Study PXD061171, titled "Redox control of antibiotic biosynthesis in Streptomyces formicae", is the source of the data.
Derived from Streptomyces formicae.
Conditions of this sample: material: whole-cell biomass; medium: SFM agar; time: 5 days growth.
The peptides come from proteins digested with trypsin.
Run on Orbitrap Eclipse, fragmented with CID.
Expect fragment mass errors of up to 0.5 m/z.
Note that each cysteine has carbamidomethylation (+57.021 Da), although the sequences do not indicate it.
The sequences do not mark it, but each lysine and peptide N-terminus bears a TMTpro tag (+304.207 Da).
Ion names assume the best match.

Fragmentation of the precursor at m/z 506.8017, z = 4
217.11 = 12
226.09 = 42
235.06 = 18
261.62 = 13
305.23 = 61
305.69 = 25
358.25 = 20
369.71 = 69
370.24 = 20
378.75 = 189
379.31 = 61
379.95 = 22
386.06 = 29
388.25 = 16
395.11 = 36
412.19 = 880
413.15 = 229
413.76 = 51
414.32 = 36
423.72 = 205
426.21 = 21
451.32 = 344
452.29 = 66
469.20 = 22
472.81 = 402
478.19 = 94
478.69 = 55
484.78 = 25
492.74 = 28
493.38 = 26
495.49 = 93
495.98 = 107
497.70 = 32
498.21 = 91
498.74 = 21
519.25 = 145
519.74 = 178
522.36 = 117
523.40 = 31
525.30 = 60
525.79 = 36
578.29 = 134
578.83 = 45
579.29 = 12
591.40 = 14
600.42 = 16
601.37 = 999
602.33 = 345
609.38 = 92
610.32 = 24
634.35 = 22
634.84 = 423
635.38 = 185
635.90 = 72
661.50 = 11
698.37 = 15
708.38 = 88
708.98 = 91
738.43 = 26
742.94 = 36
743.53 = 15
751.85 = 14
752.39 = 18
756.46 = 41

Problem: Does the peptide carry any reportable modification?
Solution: Negative.

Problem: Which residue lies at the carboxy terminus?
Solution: It is lysine (K).

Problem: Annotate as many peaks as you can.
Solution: y4 2+ at 378.75, y1 at 451.32, y1 isotope at 452.29, y6 2+ at 492.74, b2 at 493.38, y2 at 522.36, y2 isotope at 523.40, b5 2+ at 578.29, y3 at 609.38, y3 isotope at 610.32, b6 2+ at 634.84, b7 2+ at 708.38, y4-H2O at 738.43, y4 at 756.46

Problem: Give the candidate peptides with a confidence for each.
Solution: TSDKDIFSAK, 99%